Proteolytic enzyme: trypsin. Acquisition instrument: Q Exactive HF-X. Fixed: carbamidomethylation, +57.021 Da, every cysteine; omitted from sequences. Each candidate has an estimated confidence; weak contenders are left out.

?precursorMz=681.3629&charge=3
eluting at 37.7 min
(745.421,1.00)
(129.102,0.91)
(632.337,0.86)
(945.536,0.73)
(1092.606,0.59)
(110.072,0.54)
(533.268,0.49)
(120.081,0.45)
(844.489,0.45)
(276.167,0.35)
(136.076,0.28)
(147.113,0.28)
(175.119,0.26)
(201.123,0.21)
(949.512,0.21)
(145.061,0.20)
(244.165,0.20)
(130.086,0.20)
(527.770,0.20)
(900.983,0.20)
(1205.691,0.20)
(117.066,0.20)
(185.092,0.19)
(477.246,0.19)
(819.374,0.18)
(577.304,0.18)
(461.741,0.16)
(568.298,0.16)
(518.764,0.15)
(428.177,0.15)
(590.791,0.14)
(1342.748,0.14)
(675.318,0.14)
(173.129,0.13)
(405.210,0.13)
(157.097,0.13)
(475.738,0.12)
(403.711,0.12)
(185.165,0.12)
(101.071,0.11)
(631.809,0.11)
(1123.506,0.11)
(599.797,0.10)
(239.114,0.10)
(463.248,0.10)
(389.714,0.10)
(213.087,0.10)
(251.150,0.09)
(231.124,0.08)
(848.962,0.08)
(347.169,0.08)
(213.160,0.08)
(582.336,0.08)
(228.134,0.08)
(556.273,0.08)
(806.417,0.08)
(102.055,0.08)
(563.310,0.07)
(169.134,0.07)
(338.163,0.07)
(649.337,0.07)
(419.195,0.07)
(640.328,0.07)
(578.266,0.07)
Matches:
- GSPSQDKHLFTVLVQETR (confidence 99%)
PTMs: none
Formula: C89H144N26O29
Monoisotopic mass: 2041.0593 Da
Precursor error: +3.7 ppm
Share of listed intensity explained: 68%
Backbone bonds with an ion: 13 of 17
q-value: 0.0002
Measured neutral mass: 2041.067 Da
Stretches of unproven order: G1-S2, S4-K7
Labelled peaks:
m/z 101.07: Imm-Q
m/z 102.06: Imm-E
m/z 110.07: Imm-H
m/z 117.07: a2
m/z 120.08: Imm-F
m/z 145.06: b2
m/z 157.10: internal-SP-CO
m/z 173.13: internal-TV-CO
m/z 175.12: y1
m/z 185.09: internal-SP
m/z 185.17: internal-VL-CO
m/z 201.12: internal-TV
m/z 213.16: internal-VL
m/z 228.13: internal-VQ
m/z 251.15: internal-HL
m/z 276.17: y2
m/z 405.21: y3
m/z 419.20: b8²⁺
m/z 428.18: internal-PSQD
m/z 475.74: b9²⁺
m/z 533.27: y4
m/z 556.27: internal-PSQDK
m/z 590.79: b11-H2O²⁺
m/z 599.80: b11²⁺
m/z 632.34: y5
m/z 640.33: b12-H2O²⁺
m/z 649.34: b12²⁺
m/z 745.42: y6
m/z 819.37: b8-H2O
m/z 844.49: y7
m/z 848.96: y14-NH3²⁺
m/z 900.98: y15²⁺
m/z 945.54: y8
m/z 949.51: y16²⁺
m/z 1092.61: y9
m/z 1205.69: y10
m/z 1342.75: y11